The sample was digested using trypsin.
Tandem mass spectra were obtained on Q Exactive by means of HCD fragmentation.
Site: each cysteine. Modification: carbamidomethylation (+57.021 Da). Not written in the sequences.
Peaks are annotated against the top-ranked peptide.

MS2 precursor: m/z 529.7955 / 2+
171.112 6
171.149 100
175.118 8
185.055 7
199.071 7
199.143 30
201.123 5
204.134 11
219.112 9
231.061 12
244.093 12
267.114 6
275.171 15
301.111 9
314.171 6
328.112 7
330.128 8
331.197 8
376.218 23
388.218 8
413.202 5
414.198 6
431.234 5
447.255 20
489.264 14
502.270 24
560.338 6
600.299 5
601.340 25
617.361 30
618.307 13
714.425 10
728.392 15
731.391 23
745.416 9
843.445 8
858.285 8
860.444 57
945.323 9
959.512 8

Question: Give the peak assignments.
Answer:
ion	m/z
y2	204.134
y3	275.171
y4	376.218
y5	447.255
y6	560.338
y7	617.361
y8	745.416
y9	860.444
y10	959.512
b2	199.143
b3	314.171
y8-NH3	728.392
a2	171.149
int(GL)	171.112
int(DQ)	244.093
int(DQG)	301.111
int(DQGL)	414.198

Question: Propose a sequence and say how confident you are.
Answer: {"VVDQGLATAGK": "almost certain, 99%"}

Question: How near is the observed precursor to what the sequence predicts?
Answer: The deviation from the calculated m/z of 529.7957 is -0.3 ppm.

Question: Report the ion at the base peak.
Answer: Peak at m/z 171.149, assigned a2: the first 2 residues (VV), charge 1+, minus CO.

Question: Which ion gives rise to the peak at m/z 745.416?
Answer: At m/z 745.416 the ion is y8, which denotes the last 8 residues (QGLATAGK), charge 1+.